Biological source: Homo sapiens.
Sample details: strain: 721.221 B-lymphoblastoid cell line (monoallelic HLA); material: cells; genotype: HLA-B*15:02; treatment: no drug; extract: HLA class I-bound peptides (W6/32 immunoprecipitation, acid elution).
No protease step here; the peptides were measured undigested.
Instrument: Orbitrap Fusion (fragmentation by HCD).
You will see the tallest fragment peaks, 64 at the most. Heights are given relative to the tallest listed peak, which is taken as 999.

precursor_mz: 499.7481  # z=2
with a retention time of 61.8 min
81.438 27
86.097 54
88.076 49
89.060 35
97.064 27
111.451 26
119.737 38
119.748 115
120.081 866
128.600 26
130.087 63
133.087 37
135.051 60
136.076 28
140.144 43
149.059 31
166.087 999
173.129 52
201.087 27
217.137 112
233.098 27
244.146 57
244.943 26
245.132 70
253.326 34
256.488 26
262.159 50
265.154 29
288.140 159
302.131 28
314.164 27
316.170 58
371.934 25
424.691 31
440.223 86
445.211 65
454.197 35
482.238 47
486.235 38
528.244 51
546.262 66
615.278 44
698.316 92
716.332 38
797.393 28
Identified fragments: 166.087 = y1+, 120.081 = imm(F), 217.137 = a2+, 245.132 = b2+, 546.262 = b5+, 445.211 = b4+, 316.170 = b3+, 86.097 = imm(L/I), 528.244 = b5-H2O+, 615.278 = b6-H2O+, 716.332 = b7-H2O+, 265.154 = y2+, 201.087 = int AE
Best match: MLAETSTVF
Chance of being right: 0.99
Also possible: n/a
Mods: none | Theoretical neutral mass: 997.4790 Da | Error: +2.6 ppm | Intensity explained: 63% | Bond coverage: 6 of 8 | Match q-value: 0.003 | Source protein: Transmembrane protein 70, mitochondrial (TMEM70, Q9BUB7) | Residues: 187-195 | Species: Homo sapiens | Precursor neutral mass: 997.482 Da | Order taken from the database: M1-L2, S6-T7